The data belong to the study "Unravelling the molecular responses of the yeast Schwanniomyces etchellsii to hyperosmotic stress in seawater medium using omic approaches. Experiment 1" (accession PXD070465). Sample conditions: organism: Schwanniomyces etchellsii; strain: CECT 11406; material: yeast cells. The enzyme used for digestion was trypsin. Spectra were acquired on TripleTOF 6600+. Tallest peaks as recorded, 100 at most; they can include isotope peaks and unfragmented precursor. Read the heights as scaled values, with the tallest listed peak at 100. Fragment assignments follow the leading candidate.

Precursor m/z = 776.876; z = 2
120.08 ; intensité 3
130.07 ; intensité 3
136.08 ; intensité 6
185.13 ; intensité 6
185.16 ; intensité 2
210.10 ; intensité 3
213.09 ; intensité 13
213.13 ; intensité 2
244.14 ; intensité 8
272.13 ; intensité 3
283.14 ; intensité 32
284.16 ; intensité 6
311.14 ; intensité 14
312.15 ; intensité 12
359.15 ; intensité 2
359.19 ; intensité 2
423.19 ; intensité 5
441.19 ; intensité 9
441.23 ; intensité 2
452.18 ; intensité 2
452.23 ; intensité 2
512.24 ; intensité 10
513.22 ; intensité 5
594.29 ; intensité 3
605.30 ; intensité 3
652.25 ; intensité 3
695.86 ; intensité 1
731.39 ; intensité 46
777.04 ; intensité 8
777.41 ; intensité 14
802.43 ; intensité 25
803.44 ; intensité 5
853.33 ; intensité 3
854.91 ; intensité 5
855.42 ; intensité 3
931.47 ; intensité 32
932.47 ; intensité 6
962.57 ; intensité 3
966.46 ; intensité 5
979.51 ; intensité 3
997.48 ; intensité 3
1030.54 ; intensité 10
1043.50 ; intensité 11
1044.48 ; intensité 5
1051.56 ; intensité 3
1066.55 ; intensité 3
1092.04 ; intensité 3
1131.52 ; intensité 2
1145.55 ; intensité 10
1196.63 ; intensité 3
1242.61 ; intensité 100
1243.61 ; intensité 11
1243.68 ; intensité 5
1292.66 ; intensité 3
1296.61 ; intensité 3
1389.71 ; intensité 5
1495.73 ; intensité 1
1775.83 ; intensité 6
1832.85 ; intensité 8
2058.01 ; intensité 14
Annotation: imm. F at 120.08, internal-LA at 185.13, a2+ at 283.14, b2+ at 311.14, internal-PDV at 312.15, y7+ at 731.39, y8+ at 802.43, y9+ at 931.47, y9+ iso1 at 932.47, y10+ at 1030.54, y11+ at 1145.55, y12+ at 1242.61, y13+ at 1389.71
Putative peptide: YFPDVEAPSGMLAR
Confidence: high, 99%
Chemical formula: C70H105N17O21S | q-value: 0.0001